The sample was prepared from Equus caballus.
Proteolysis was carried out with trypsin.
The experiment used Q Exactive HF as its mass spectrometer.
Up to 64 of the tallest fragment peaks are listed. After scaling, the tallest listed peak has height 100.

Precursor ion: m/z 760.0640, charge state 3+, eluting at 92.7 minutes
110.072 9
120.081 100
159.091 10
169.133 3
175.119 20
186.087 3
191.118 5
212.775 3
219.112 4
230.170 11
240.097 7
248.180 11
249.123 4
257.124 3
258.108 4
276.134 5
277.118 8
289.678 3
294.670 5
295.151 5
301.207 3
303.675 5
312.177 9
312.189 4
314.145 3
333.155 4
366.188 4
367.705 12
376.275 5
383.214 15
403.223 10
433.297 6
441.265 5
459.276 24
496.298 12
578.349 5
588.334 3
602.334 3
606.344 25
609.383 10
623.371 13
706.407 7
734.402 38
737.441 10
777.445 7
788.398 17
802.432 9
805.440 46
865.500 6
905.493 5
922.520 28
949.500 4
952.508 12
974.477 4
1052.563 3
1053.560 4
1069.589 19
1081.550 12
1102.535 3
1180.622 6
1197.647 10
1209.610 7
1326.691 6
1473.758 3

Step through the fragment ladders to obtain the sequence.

Precursor m/z = 760.0640, charge = 3+, neutral mass = 2277.170 Da.

y fragments, read from the C-terminus, starting with one water and one proton (19.018):
y1 175.119: +156.101 = R
y2 312.177: +137.058 = H
y3 383.214: +71.037 = A
y4 496.298: +113.084 = L/I
y5 609.383: +113.085 = L/I
y6 737.441: +128.058 = Q
y7 865.500: +128.059 = Q
y8 922.520: +57.020 = G
y9 1069.589: +147.069 = F
y10 1197.647: +128.058 = Q
y11 1326.691: +129.044 = E
y12 1473.758: +147.067 = F
Step from the final y ion to the whole peptide (MH+): 804.42 = a gap that this step does not resolve

Reading the b ions from the N-terminus, with a proton (1.007) as the start:
b1 301.207: +300.200 = A with the terminal +229.16
b3 459.276: +158.069 = a gap that fits A + S, or G + T (order open)
b4 606.344: +147.068 = F
b5 734.402: +128.058 = Q
b6 805.440: +71.038 = A
b7 952.508: +147.068 = F
b8 1081.550: +129.042 = E
b9 1209.610: +128.060 = Q

Sequence with mass gaps: (tmt)-A{158.069}FQAFEQFGQQLLAHR. Read L as L or I.

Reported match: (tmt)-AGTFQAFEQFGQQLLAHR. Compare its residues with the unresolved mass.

Gap 158.069 -> GT (158.069)
The peptide's calculated mass is 2277.186 Da.

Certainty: high
Fragment assignments:
imm(F): 120.08
b6: 805.44
b5: 734.40
y8: 922.52
b4: 606.34
b3: 459.28
y1: 175.12
y9: 1069.59
y3: 383.21
b8: 1081.55
b7: 952.51
y4: 496.30
tag ion: 230.17
y6: 737.44
y5: 609.38
y10: 1197.65
y2: 312.18
imm(H): 110.07
internal-FE: 277.12
a5: 706.41
internal-EQ-H2O: 240.10
b9: 1209.61
a6: 777.45
y10-NH3: 1180.62
y11: 1326.69
y7: 865.50
internal-AF-CO: 191.12
y2-NH3: 295.15
y8-NH3: 905.49
b3-H2O: 441.27
internal-FQ: 276.13
a4: 578.35
internal-EQ: 258.11
a8: 1053.56
internal-TF: 249.12
y3-NH3: 366.19
internal-QFG: 333.16
internal-AF: 219.11
b1: 301.21
internal-GQ: 186.09
y12: 1473.76
internal-QQ: 257.12
b4-H2O: 588.33
internal-GQQ: 314.15